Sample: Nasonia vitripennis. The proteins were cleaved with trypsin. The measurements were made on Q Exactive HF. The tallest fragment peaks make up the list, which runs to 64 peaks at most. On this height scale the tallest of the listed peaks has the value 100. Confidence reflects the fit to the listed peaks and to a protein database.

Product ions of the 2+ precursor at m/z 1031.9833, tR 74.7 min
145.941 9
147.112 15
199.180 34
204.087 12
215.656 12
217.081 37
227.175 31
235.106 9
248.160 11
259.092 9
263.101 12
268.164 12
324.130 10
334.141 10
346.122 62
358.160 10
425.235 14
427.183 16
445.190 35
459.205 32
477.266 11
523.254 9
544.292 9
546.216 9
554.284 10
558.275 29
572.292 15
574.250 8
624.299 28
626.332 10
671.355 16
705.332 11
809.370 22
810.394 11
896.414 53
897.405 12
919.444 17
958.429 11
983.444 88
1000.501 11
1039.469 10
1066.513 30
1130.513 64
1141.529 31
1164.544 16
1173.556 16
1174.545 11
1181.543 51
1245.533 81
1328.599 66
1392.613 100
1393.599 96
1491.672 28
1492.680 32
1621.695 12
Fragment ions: 147.112 y1 | 199.180 a2 | 217.081 int(SE) | 227.175 b2 | 235.106 int(FS) | 248.160 y2 | 259.092 int(EE) | 263.101 int(FD) | 346.122 int(SEE) | 358.160 int(EEV) | 425.235 b4-18 | 445.190 int(SEEV) | 459.205 int(LSEE) | 477.266 y4 | 544.292 a5 | 554.284 b5-18 | 572.292 b5 | 624.299 y5 | 671.355 b6 | 809.370 y7 | 896.414 y8 | 919.444 y9-64 | 983.444 y9 | 1066.513 y10-64 | 1130.513 y10 | 1181.543 y11-64 | 1245.533 y11 | 1328.599 y12-64 | 1392.613 y12 | 1491.672 y13 | 1492.680 y13+i
Suggested sequence: LLSEEVFDFSSGQM[Oxidation]TQTK (99%)
Formula: C89H139N21O33S
Matched intensity: 72%
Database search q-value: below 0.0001
Protein match: Exportin-1 (100113768, A0A7M7HDB8)
Protein positions: 168-185
Protein's organism: Nasonia vitripennis
Neutral mass: 2061.952 Da
Order taken from the database: S3-E5, G12-Q13, T15-Q16